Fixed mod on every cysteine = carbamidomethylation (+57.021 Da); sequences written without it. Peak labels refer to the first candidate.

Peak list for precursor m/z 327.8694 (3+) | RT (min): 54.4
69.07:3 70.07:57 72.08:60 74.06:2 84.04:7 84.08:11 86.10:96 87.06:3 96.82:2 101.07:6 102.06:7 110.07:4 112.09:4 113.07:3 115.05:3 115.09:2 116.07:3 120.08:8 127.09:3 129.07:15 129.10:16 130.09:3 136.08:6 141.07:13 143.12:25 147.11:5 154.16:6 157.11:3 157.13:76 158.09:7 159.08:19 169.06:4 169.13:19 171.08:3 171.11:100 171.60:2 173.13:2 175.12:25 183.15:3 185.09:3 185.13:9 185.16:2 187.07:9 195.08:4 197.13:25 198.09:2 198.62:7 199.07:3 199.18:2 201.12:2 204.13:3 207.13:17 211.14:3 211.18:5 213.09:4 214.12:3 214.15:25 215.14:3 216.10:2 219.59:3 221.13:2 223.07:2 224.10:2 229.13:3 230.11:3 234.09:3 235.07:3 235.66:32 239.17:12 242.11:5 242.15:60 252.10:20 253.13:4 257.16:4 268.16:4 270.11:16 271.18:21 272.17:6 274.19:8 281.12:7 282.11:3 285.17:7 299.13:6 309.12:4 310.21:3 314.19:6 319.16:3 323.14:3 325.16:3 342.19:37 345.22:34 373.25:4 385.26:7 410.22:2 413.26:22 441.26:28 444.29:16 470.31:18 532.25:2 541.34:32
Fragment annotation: [(70.07, "Imm-P"), (72.08, "Imm-V"), (84.04, "Imm-Q-NH3"), (101.07, "Imm-Q"), (112.09, "Imm-R-NH3"), (157.11, "y1-H2O"), (158.09, "y1-NH3"), (171.60, "b3²⁺"), (175.12, "y1"), (221.13, "b4²⁺"), (257.16, "y2-NH3"), (268.16, "internal PVA"), (271.18, "y5²⁺"), (274.19, "y2"), (285.17, "b2"), (314.19, "a3"), (325.16, "b3-NH3"), (342.19, "b3"), (345.22, "y3"), (413.26, "a4"), (441.26, "b4"), (444.29, "y4"), (541.34, "y5")]
Assignment: RQGVPVAVR
Posterior probability: 99%
PTMs: none | Chemical formula: C42H76N16O11 | Precursor mass error: -1.6 ppm | Intensity explained: 32% | Bond coverage: 7 of 8 | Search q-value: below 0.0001 | Precursor neutral mass: 980.586 Da | Stretches of unproven order: R1-Q2

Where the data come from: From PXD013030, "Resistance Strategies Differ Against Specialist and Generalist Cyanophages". Conditions of this sample: organism: Synechococcus; treatment: uninfected. Proteolysis was carried out with trypsin. How were the spectra acquired? On Q Exactive, using HCD.